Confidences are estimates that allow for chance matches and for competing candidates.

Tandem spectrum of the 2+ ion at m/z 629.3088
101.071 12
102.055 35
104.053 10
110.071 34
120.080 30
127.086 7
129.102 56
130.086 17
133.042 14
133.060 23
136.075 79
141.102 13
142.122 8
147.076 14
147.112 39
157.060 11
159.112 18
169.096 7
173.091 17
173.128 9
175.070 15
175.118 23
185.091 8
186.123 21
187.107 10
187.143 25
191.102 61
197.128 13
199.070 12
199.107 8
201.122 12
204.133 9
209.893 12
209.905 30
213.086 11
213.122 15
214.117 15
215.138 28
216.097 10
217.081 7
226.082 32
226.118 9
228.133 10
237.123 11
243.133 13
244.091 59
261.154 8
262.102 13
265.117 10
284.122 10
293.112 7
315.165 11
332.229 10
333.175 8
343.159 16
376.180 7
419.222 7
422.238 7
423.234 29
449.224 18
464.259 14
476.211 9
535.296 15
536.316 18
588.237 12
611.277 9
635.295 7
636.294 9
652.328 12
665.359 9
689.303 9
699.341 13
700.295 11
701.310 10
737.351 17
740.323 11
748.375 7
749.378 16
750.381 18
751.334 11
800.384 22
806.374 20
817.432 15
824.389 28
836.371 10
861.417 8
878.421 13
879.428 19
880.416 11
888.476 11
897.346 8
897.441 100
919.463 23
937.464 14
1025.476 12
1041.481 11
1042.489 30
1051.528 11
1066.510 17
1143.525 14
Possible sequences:
  SSSVPTYNFQK - 99%
Mods: none
Calculated mass: 1256.6037 Da
Matched intensity: 35%
Backbone bonds with an ion: 7 of 10
Protein match: Anthrax toxin receptor 1-like (LOC116308319, A0A6P8JDL8)
Residues whose order the peaks leave open: Y7-N8, F9-Q10
Labelled peaks: 147.112 [y1], 422.238 [y3], 699.341 [y5], 800.384 [y6], 897.441 [y7], 449.224 [y7²⁺], 175.070 [b2], 262.102 [b3], 836.371 [b8], 129.102 [y1-H2O], 130.086 [y1-NH3], 879.428 [y7-H2O], 880.416 [y7-NH3], 1066.510 [y9-NH3], 157.060 [b2-H2O], 244.091 [b3-H2O], 343.159 [b4-H2O], 147.076 [a2], 476.211 [int(PTYN)], 751.334 [int(PTYNFQ)], 101.071 [imm(Q)], 120.080 [imm(F)], 136.075 [imm(Y)]
Further peaks fit a co-eluting peptide: ITYELTDSAGGK (2+, m/z 627.82): 204.133 [y2], 215.138 [b2], 261.154 [y3], 419.222 [y5], 635.295 [y7], 748.375 [y8]

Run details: The sample was taken from Actinia fragacea. Conditions of this sample: extract: SDT buffer protein extract, trypsin digest. Digestion enzyme: trypsin. Instrument: Q Exactive HF.